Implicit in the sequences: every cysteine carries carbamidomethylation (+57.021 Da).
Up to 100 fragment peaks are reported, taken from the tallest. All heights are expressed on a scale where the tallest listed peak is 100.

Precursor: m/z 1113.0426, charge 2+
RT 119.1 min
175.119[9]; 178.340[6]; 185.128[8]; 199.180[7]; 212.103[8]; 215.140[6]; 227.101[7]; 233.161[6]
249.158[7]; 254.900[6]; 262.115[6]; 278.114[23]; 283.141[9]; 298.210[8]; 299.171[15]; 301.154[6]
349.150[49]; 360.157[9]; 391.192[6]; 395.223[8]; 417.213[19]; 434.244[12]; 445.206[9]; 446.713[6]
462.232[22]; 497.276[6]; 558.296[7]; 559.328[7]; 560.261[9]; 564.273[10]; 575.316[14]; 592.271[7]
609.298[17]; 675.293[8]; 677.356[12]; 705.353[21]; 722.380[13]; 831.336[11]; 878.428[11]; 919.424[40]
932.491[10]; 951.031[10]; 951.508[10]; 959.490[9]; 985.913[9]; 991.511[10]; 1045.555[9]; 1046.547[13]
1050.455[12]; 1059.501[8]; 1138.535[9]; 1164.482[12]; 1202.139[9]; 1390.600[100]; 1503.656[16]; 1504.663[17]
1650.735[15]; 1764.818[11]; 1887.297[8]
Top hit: YNAILFIPENMPFDYYSK [high, 90%]
Mods: none
Elemental formula: C107H149N21O29S
Monoisotopic mass: 2224.0551 Da
Precursor error: +7.0 ppm
Intensity explained: 55%
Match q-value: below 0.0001
From protein: Chaperone protein HtpG (htpG, A0ABN3ZK14)
Species: Bacillus atrophaeus
Assigned peaks:
| m/z | ion |
|---|---|
| 185.128 | internal-AI |
| 227.101 | internal-PE |
| 278.114 | b2 |
| 298.210 | internal-AIL |
| 299.171 | internal-NAI |
| 349.150 | b3 |
| 445.206 | b4-NH3 |
| 462.232 | b4 |
| 558.296 | b5-NH3 |
| 560.261 | y4 |
| 575.316 | b5 |
| 675.293 | y5 |
| 705.353 | b6-NH3 |
| 722.380 | b6 |
| 919.424 | y7 |
| 1050.455 | y8 |
| 1164.482 | y9 |
| 1390.600 | y11 |
| 1503.656 | y12 |
| 1504.663 | y12 isotope |
| 1650.735 | y13 |

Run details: The sample material stems from Bacillus atrophaeus ATCC 9372. The sample: strain: ATCC 9372; material: spores; extract: SDS-PAGE single band, trypsin digest. Peptides were generated by digestion with trypsin. Acquired on Q Exactive HF.